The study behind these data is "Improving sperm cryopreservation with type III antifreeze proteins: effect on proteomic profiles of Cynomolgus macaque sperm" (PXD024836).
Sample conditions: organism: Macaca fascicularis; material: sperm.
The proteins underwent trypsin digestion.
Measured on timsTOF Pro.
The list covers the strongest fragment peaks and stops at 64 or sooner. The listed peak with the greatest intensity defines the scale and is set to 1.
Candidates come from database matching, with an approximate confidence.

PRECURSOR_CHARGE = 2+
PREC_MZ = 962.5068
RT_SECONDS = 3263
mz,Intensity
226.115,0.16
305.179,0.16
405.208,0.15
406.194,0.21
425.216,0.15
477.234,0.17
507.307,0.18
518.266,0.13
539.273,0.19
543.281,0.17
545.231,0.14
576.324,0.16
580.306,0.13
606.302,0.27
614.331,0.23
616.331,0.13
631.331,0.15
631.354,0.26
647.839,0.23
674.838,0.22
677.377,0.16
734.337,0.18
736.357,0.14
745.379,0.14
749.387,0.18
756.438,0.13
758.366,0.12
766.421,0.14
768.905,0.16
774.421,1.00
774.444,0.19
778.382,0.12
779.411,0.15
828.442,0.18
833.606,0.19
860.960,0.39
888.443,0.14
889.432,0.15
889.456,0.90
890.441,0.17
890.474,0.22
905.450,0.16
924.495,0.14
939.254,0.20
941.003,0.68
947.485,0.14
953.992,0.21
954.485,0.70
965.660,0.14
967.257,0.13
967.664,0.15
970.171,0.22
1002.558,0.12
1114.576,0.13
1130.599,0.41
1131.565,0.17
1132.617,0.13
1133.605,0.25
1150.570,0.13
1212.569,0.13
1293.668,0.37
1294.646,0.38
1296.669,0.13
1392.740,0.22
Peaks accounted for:
| m/z | ion |
|---|---|
| 305.179 | y3 |
| 576.324 | y6 |
| 677.377 | y7 |
| 774.444 | y8 |
| 889.456 | y9 |
| 1002.558 | y10 |
| 1130.599 | y11 |
| 1293.668 | y12 |
| 631.354 | b6 |
| 1150.570 | b10 |
| 674.838 | b12^2 |
| 756.438 | y8-18 |
| 614.331 | b6-17 |
| 905.450 | b8-17 |
| 745.379 | b14-17^2 |
| 953.992 | parent-17^2 |
| 405.208 | int. YQL |
Rank 1: FGIAAK[Carbamyl]YQLDPTASISAK (prob. 40%)
Neutral mass: 1922.999 Da